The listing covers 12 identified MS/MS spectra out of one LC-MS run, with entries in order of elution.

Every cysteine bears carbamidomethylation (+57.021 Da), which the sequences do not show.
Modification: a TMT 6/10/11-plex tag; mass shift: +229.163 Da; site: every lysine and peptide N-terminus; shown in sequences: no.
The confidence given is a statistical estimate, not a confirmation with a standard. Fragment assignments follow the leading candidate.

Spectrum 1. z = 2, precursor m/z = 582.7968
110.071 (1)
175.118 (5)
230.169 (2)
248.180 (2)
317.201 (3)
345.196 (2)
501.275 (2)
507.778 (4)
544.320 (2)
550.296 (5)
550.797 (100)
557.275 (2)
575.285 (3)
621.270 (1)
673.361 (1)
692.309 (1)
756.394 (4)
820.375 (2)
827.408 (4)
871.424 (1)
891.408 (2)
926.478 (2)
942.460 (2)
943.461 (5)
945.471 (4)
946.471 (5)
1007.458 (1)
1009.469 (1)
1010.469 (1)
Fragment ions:
175.118 → y1 +R
544.320 → y5
673.361 → y6 +E
345.196 → b1 +D
621.270 → b3 +M[Oxidation]E
692.309 → b4 +A
820.375 → b5 +Q
891.408 → b6 +A
756.394 → y7-CH4SO
557.275 → b3-CH4SO
827.408 → b6-CH4SO
926.478 → b7-CH4SO
317.201 → a1
550.797 → precursor-CH4SO²⁺
230.169 → intact tag
Hits:
- DM[Oxidation]EAQAVR, 90%
Modified residues: oxidation on M2
Error: -1.5 ppm
Share of listed intensity explained: 78%
Bond coverage: 7 of 7
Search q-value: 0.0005
Protein match: t-SNARE coiled-coil homology domain-containing protein (CTHT_0048070, G0SAW9)
Observed mass: 1163.579 Da

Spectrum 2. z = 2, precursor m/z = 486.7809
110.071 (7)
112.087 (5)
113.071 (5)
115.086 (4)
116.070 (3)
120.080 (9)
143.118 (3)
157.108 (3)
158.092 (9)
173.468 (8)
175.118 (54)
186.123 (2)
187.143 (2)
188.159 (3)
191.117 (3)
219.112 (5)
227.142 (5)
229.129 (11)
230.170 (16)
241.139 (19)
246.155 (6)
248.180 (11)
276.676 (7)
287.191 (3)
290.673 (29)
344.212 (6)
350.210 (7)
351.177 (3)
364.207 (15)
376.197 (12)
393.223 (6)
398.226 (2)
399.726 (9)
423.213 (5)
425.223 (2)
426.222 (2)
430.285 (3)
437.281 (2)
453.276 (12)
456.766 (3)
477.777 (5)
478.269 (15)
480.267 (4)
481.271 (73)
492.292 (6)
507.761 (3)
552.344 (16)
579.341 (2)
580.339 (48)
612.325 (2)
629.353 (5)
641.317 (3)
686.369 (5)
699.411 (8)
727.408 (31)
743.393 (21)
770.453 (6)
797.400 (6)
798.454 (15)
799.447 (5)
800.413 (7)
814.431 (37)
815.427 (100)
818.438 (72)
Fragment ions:
175.118 → y1 +R
246.155 → y2 +A
393.223 → y3 +F
492.292 → y4 +V
629.353 → y5 +H
686.369 → y6 +G
287.191 → b1 +G
344.212 → b2 +G
481.271 → b3 +H
580.339 → b4 +V
290.673 → b4²⁺
727.408 → b5 +F
364.207 → b5²⁺
399.726 → b6²⁺ +A
157.108 → y1-H2O
158.092 → y1-NH3
229.129 → y2-NH3
376.197 → y3-NH3
612.325 → y5-NH3
453.276 → a3
552.344 → a4
699.411 → a5
477.777 → precursor-H2O²⁺
478.269 → precursor-NH3²⁺
191.117 → FA-CO internal
219.112 → FA internal
110.071 → H immonium
112.087 → R-NH3 immonium
120.080 → F immonium
230.170 → intact tag
Hits:
- GGHVFAR, 99%
Modified residues: only the fixed ones
Error: -3.2 ppm
Share of listed intensity explained: 53%
Bond coverage: 6 of 6
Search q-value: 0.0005
Protein match: alpha-glucosidase (CTHT_0064960, G0SG42)
Observed mass: 971.547 Da

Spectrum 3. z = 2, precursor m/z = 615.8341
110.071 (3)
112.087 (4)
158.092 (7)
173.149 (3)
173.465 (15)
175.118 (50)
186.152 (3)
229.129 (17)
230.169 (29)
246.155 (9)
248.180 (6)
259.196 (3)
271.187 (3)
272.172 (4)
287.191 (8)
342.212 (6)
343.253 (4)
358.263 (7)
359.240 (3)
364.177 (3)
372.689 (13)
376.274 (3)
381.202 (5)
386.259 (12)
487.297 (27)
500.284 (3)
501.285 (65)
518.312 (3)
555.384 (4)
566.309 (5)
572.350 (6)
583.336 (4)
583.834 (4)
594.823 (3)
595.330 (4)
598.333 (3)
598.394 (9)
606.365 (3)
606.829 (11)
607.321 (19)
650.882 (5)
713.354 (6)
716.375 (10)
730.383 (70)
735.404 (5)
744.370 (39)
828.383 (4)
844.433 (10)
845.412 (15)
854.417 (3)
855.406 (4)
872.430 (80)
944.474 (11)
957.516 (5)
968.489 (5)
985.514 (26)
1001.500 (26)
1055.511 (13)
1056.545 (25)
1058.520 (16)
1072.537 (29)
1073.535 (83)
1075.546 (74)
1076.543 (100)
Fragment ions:
175.118 → y1 +R
246.155 → y2 +A
359.240 → y3 +I
487.297 → y4 +Q
730.383 → y6 +NE
845.412 → y7 +D
944.474 → y8 +V
287.191 → b1 +G
386.259 → b2 +V
501.285 → b3 +D
744.370 → b5 +NE
872.430 → b6 +Q
985.514 → b7 +I
1056.545 → b8 +A
158.092 → y1-NH3
229.129 → y2-NH3
342.212 → y3-NH3
598.333 → y5-H2O
713.354 → y6-NH3
828.383 → y7-NH3
854.417 → b6-H2O
855.406 → b6-NH3
968.489 → b7-NH3
259.196 → a1
358.263 → a2
716.375 → a5
844.433 → a6
957.516 → a7
606.829 → precursor-H2O²⁺
607.321 → precursor-NH3²⁺
112.087 → R-NH3 immonium
230.169 → intact tag
Hits:
- GVDNEQIAR, 99%
Modified residues: only the fixed ones
Error: -2.5 ppm
Share of listed intensity explained: 56%
Bond coverage: 7 of 8
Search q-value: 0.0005
Protein match: tRNA wybutosine-synthesizing protein 4 (CTHT_0005830, G0RY89)
Observed mass: 1229.654 Da

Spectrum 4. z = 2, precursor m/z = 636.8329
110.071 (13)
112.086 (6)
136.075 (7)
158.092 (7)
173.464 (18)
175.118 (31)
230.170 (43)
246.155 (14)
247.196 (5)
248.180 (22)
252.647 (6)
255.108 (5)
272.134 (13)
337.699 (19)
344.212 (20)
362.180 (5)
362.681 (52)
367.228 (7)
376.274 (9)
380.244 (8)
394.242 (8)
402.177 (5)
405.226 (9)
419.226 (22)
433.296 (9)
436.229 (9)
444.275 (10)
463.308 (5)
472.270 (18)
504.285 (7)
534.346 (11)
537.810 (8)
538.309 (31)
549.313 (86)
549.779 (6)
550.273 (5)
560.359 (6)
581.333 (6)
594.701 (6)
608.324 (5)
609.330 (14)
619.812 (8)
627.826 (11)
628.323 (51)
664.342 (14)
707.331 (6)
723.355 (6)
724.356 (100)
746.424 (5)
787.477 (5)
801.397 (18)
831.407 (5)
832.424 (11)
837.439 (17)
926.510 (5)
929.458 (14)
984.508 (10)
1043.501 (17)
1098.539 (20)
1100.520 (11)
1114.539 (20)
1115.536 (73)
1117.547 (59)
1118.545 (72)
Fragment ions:
175.118 → y1 +R
436.229 → y3 +FN
549.313 → y4 +I
664.342 → y5 +D
801.397 → y6 +H
929.458 → y7 +Q
344.212 → b1 +N
472.270 → b2 +Q
609.330 → b3 +H
724.356 → b4 +D
362.681 → b4²⁺
837.439 → b5 +I
419.226 → b5²⁺
984.508 → b6 +F
549.779 → b7²⁺ +N
158.092 → y1-NH3
272.134 → y2-NH3
707.331 → b4-NH3
444.275 → a2
581.333 → a3
627.826 → precursor-H2O²⁺
628.323 → precursor-NH3²⁺
110.071 → H immonium
112.086 → R-NH3 immonium
230.170 → intact tag
Hits:
- NQHDIFNR, 99%
Modified residues: only the fixed ones
Error: -4.8 ppm
Share of listed intensity explained: 52%
Bond coverage: 7 of 7
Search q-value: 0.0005
Protein match: CCR4-Not complex 3'-5'-exoribonuclease subunit Ccr4 (CTHT_0068500, G0SH31)
Observed mass: 1271.651 Da

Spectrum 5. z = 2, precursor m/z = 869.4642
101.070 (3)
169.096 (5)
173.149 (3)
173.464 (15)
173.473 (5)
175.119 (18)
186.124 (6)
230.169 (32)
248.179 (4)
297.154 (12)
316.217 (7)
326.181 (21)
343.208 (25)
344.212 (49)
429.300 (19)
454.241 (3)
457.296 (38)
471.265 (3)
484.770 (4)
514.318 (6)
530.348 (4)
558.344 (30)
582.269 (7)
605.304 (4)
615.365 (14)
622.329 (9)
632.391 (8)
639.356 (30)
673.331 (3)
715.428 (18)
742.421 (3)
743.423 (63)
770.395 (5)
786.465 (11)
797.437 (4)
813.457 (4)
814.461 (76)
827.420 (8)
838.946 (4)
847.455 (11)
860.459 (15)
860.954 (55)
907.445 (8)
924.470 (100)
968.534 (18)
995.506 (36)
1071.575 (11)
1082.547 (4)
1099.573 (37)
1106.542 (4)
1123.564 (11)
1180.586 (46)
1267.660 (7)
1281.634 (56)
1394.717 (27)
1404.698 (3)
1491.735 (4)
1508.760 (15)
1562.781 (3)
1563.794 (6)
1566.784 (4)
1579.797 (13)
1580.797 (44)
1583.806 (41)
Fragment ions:
175.119 → y1 +R
343.208 → y3 +PA
471.265 → y4 +Q
639.356 → y6 +PA
770.395 → y7 +M
827.420 → y8 +G
924.470 → y9 +P
995.506 → y10 +A
1123.564 → y11 +Q
1180.586 → y12 +G
1281.634 → y13 +T
1394.717 → y14 +L
344.212 → b1 +N
457.296 → b2 +L
558.344 → b3 +T
615.365 → b4 +G
743.423 → b5 +Q
814.461 → b6 +A
968.534 → b8 +PG
1099.573 → b9 +M
1267.660 → b11 +PA
326.181 → y3-NH3
454.241 → y4-NH3
622.329 → y6-NH3
907.445 → y9-NH3
1106.542 → y11-NH3
797.437 → b6-NH3
1082.547 → b9-NH3
316.217 → a1
429.300 → a2
530.348 → a3
715.428 → a5
786.465 → a6
1071.575 → a9
860.459 → precursor-H2O²⁺
860.954 → precursor-NH3²⁺
169.096 → AP internal
297.154 → QAP internal
582.269 → PGMPAQ internal
101.070 → Q immonium
230.169 → intact tag
Hits:
- NLTGQAPGMPAQPAR, 99%
Modified residues: only the fixed ones
Error: -3.2 ppm
Share of listed intensity explained: 82%
Bond coverage: 12 of 14
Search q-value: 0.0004
Protein match: Uncharacterized protein (CTHT_0039320, G0S3Y5)
Observed mass: 1736.914 Da

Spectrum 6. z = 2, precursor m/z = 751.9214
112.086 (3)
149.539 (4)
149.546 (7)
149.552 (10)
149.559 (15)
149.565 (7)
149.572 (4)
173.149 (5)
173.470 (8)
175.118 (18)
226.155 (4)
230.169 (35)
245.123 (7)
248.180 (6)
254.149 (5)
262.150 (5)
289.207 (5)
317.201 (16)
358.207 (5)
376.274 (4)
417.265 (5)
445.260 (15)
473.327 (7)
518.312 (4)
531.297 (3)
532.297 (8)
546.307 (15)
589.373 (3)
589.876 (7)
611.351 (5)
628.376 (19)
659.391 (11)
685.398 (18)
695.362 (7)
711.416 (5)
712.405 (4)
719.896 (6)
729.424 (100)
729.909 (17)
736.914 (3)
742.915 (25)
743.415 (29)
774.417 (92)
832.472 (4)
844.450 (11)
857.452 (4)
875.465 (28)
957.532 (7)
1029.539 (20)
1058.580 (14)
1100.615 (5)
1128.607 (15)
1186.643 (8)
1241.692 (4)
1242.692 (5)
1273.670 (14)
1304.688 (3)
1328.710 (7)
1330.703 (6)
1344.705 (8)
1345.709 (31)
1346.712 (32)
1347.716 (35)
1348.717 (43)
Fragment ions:
175.118 → y1 +R
262.150 → y2 +S
628.376 → y6
729.424 → y7 +T
844.450 → y8 +D
957.532 → y9 +I
1058.580 → y10 +T
1186.643 → y11 +Q
317.201 → b1 +S
445.260 → b2 +Q
546.307 → b3 +T
659.391 → b4 +I
774.417 → b5 +D
875.465 → b6 +T
1029.539 → b8 +PG
1128.607 → b9 +V
1241.692 → b10 +I
1328.710 → b11 +S
245.123 → y2-NH3
358.207 → y3-NH3
611.351 → y6-NH3
711.416 → y7-H2O
857.452 → b6-H2O
289.207 → a1
417.265 → a2
518.312 → a3
1100.615 → a9
742.915 → precursor-H2O²⁺
254.149 → PGV internal
112.086 → R-NH3 immonium
230.169 → intact tag
743.415 → precursor-H2O²⁺+i
1242.692 → b10+i
Hits:
- SQTIDTPGVISR, 99%
Modified residues: only the fixed ones
Error: -1.4 ppm
Share of listed intensity explained: 62%
Bond coverage: 10 of 11
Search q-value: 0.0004
Protein match: Putative paired amphipathic helix protein (CTHT_0054930, G0SBV5)
Observed mass: 1501.828 Da

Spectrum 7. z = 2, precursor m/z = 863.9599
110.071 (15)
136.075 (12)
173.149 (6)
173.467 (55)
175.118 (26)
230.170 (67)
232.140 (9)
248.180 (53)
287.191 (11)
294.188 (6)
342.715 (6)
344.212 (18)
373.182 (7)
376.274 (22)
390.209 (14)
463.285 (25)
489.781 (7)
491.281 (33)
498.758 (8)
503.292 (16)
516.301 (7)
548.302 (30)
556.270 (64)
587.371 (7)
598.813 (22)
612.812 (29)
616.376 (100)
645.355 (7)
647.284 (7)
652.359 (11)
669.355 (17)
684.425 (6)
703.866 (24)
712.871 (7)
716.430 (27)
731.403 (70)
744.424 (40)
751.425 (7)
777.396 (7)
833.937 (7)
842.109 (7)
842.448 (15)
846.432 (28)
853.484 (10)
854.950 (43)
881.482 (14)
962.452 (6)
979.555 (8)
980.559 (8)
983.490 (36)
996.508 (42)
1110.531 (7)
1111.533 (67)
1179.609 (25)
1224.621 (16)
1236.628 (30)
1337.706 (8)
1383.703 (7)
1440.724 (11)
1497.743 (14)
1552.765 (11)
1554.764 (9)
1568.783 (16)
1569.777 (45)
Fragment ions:
175.118 → y1 +R
232.140 → y2 +G
390.209 → y4 +SA
503.292 → y5 +L
616.376 → y6 +I
731.403 → y7 +D
846.432 → y8 +D
983.490 → y9 +H
1179.609 → y11 +PV
1236.628 → y12 +G
1383.703 → y13 +F
1440.724 → y14 +G
287.191 → b1 +G
344.212 → b2 +G
491.281 → b3 +F
548.302 → b4 +G
645.355 → b5 +P
744.424 → b6 +V
881.482 → b7 +H
996.508 → b8 +D
498.758 → b8²⁺
1111.533 → b9 +D
556.270 → b9²⁺
1224.621 → b10 +I
612.812 → b10²⁺
1337.706 → b11 +L
669.355 → b11²⁺
712.871 → b12²⁺ +S
373.182 → y4-NH3
703.866 → b12-H2O²⁺
463.285 → a3
716.430 → a6
853.484 → a7
854.950 → precursor-H2O²⁺
110.071 → H immonium
230.170 → intact tag
Hits:
- GGFGPVHDDILSAGR, 99%
Modified residues: only the fixed ones
Error: +3.0 ppm
Share of listed intensity explained: 72%
Bond coverage: 14 of 14
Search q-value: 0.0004
Protein match: Threonine synthase (CTHT_0002020, G0RZ80)
Observed mass: 1725.905 Da

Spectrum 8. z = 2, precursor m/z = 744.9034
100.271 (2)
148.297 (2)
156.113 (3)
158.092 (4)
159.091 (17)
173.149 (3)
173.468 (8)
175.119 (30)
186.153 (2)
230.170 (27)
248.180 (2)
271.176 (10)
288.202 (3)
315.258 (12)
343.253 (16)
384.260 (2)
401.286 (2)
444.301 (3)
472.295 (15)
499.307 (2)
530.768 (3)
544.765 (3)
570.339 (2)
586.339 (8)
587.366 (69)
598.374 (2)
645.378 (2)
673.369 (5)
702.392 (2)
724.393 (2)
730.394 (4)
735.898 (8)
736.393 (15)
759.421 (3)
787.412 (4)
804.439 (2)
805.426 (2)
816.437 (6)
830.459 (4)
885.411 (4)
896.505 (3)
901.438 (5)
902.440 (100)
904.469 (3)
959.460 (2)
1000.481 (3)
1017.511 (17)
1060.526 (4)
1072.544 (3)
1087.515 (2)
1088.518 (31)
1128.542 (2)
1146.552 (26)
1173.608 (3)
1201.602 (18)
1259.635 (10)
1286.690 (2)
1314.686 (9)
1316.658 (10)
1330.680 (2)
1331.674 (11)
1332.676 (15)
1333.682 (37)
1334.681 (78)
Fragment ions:
175.119 → y1 +R
288.202 → y2 +L
401.286 → y3 +I
587.366 → y4 +W
702.392 → y5 +D
759.421 → y6 +G
816.437 → y7 +G
1017.511 → y9 +NS
1146.552 → y10 +E
343.253 → b1 +L
472.295 → b2 +E
586.339 → b3 +N
673.369 → b4 +S
730.394 → b5 +G
787.412 → b6 +G
902.440 → b7 +D
1088.518 → b8 +W
1201.602 → b9 +I
1314.686 → b10 +L
158.092 → y1-NH3
271.176 → y2-NH3
384.260 → y3-NH3
570.339 → y4-NH3
1000.481 → y9-NH3
1128.542 → y10-H2O
885.411 → b7-NH3
315.258 → a1
444.301 → a2
645.378 → a4
1060.526 → a8
1173.608 → a9
1286.690 → a10
735.898 → precursor-H2O²⁺
736.393 → precursor-NH3²⁺
159.091 → W immonium
230.170 → intact tag
Hits:
- LENSGGDWILR, 99%
Modified residues: only the fixed ones
Error: -0.9 ppm
Share of listed intensity explained: 69%
Bond coverage: 10 of 10
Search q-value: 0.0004
Protein match: LysM domain-containing protein (CTHT_0025200, G0S5W8)
Observed mass: 1487.792 Da

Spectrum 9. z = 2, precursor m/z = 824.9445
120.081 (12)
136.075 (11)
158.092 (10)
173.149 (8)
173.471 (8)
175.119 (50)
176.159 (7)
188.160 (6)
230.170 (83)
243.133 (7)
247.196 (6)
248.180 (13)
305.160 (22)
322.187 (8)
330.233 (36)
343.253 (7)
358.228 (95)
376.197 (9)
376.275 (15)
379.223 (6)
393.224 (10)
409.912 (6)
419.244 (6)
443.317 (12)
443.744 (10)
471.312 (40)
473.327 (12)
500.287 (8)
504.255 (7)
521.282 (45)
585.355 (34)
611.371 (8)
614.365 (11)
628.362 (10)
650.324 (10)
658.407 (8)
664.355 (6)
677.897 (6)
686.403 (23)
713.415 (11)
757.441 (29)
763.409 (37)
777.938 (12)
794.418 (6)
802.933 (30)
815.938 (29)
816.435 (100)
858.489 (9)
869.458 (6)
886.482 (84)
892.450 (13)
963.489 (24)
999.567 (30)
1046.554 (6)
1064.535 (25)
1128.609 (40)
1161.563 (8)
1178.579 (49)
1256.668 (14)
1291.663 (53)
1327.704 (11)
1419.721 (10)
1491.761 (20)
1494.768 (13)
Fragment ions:
175.119 → y1 +R
322.187 → y2 +F
393.224 → y3 +A
521.282 → y4 +Q
650.324 → y5 +E
763.409 → y6 +L
892.450 → y7 +E
963.489 → y8 +A
1064.535 → y9 +T
1178.579 → y10 +N
1291.663 → y11 +L
358.228 → b1 +Q
471.312 → b2 +L
585.355 → b3 +N
686.403 → b4 +T
757.441 → b5 +A
886.482 → b6 +E
999.567 → b7 +L
1128.609 → b8 +E
1256.668 → b9 +Q
1327.704 → b10 +A
158.092 → y1-NH3
305.160 → y2-NH3
376.197 → y3-NH3
504.255 → y4-NH3
1161.563 → y10-NH3
869.458 → b6-NH3
330.233 → a1
443.317 → a2
658.407 → a4
858.489 → a6
815.938 → precursor-H2O²⁺
816.435 → precursor-NH3²⁺
243.133 → EL internal
120.081 → F immonium
230.170 → intact tag
Hits:
- QLNTAELEQAFR, 99%
Modified residues: only the fixed ones
Error: -2.3 ppm
Share of listed intensity explained: 79%
Bond coverage: 11 of 11
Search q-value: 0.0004
Protein match: Carnitine O-acetyltransferase, mitochondrial (CTHT_0034140, G0S646)
Observed mass: 1647.874 Da

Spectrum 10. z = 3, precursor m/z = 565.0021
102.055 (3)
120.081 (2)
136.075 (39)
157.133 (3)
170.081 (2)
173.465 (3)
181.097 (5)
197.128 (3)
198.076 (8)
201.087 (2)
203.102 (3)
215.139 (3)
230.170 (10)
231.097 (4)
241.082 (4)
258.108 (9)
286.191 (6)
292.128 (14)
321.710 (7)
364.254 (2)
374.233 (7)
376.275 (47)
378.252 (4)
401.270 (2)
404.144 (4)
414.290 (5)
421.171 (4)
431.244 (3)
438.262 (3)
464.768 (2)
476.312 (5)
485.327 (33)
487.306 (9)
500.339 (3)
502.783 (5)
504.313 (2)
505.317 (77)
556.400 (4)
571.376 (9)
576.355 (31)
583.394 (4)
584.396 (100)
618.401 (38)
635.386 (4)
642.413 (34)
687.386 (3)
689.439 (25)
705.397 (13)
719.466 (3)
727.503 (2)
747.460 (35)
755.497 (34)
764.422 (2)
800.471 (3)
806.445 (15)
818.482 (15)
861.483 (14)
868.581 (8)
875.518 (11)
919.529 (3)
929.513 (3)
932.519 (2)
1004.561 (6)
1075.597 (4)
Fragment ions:
376.275 → y1 +K
505.317 → y2 +E
618.401 → y3 +L
689.439 → y4 +A
818.482 → y5 +E
414.290 → b2 +AL
485.327 → b3 +A
584.396 → b4 +V
747.460 → b5 +Y
875.518 → b6 +Q
1004.561 → b7 +E
1075.597 → b8 +A
487.306 → y2-H2O
800.471 → y5-H2O
929.513 → y6-NH3
464.768 → y6-H2O²⁺
556.400 → a4
719.466 → a5
201.087 → EA internal
258.108 → QE internal
292.128 → YQ internal
421.171 → YQE internal
102.055 → E immonium
136.075 → Y immonium
230.170 → intact tag
Hits:
- ALAVYQEALEK, 99%
Modified residues: only the fixed ones
Error: -1.1 ppm
Share of listed intensity explained: 65%
Bond coverage: 9 of 10
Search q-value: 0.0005
Protein match: threonine--tRNA ligase (CTHT_0060580, G0SF27)
Observed mass: 1691.984 Da

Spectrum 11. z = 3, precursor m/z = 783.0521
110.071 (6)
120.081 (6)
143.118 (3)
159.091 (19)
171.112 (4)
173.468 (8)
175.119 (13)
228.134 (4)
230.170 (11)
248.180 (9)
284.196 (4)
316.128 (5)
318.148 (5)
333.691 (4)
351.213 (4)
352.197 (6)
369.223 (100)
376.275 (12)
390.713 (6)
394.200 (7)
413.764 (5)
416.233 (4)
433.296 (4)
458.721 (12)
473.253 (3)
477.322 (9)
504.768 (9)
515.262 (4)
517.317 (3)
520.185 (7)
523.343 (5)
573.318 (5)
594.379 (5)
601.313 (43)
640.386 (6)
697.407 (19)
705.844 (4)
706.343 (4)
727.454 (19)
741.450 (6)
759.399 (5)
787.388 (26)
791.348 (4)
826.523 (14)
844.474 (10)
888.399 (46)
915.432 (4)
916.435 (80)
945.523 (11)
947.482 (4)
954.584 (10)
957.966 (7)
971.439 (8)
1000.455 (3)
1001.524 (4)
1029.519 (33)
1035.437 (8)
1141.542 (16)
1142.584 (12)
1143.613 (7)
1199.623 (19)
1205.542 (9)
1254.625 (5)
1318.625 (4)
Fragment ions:
175.119 → y1 +R
369.223 → y3 +PP
791.348 → y6 +CFD
888.399 → y7 +P
1035.437 → y8 +M[Oxidation]
1205.542 → y10 +GI
1318.625 → y11 +L
416.233 → b2 +GE
473.253 → b3 +G
601.313 → b4 +Q
787.388 → b5 +W
916.435 → b6 +E
1029.519 → b7 +I
1199.623 → b9 +LG
351.213 → y3-H2O
352.197 → y3-NH3
971.439 → y8-CH4SO
1141.542 → y10-CH4SO
1254.625 → y11-CH4SO
573.318 → a4
759.399 → a5
1001.524 → a7
143.118 → LG-CO internal
171.112 → LG internal
284.196 → ILG internal
316.128 → WE internal
318.148 → GIM[Oxidation] internal
520.185 → PCFD internal
120.081 → F immonium
159.091 → W immonium
230.170 → intact tag
Hits:
- GEGQWEILGIM[Oxidation]PCFDPPR, 99%
Modified residues: oxidation on M11
Error: +0.2 ppm
Share of listed intensity explained: 67%
Bond coverage: 13 of 17
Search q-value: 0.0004
Protein match: Plasma membrane ATPase (CTHT_0008510, G0S027)
Observed mass: 2346.134 Da

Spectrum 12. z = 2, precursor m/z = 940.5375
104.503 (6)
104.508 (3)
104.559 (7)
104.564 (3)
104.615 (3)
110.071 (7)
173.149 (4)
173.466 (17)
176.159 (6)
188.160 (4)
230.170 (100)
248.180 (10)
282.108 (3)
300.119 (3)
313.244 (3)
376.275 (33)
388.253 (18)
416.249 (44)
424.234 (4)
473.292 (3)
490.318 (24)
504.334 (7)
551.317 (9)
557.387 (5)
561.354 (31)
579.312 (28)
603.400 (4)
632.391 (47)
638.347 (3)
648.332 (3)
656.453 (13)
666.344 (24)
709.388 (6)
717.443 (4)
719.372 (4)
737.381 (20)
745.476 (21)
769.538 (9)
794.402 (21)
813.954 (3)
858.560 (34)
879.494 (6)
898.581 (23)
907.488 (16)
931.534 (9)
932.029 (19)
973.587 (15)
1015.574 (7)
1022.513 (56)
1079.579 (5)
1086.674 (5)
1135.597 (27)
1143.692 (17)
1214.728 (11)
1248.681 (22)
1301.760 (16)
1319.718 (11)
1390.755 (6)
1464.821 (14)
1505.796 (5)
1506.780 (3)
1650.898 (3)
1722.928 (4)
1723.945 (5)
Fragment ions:
376.275 → y1 +K
490.318 → y2 +N
561.354 → y3 +A
632.391 → y4 +A
745.476 → y5 +I
858.560 → y6 +L
973.587 → y7 +D
1086.674 → y8 +L
1143.692 → y9 +G
1214.728 → y10 +A
1301.760 → y11 +S
1464.821 → y12 +Y
416.249 → b1 +W
579.312 → b2 +Y
666.344 → b3 +S
737.381 → b4 +A
794.402 → b5 +G
907.488 → b6 +L
1022.513 → b7 +D
1135.597 → b8 +L
1248.681 → b9 +I
1319.718 → b10 +A
1390.755 → b11 +A
473.292 → y2-NH3
648.332 → b3-H2O
719.372 → b4-H2O
388.253 → a1
551.317 → a2
638.347 → a3
709.388 → a4
879.494 → a6
931.534 → precursor-H2O²⁺
932.029 → precursor-NH3²⁺
230.170 → intact tag
Hits:
- WYSAGLDLIAANK, 99%
Modified residues: only the fixed ones
Error: -0.3 ppm
Share of listed intensity explained: 80%
Bond coverage: 12 of 12
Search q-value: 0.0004
Protein match: UDP-N-acetylglucosamine diphosphorylase (CTHT_0058610, G0SCW5)
Observed mass: 1879.060 Da

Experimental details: The sample is from Thermochaetoides thermophila. Sample details: strain: CGMCC 3.17990; material: mycelium; medium: CCM medium; time: 3 days growth; temperature: 30, 50 and 55 °C mixed in one TMT set; fraction: 2. The digestion used trypsin. MS/MS on Q Exactive Plus, fragmentation by HCD.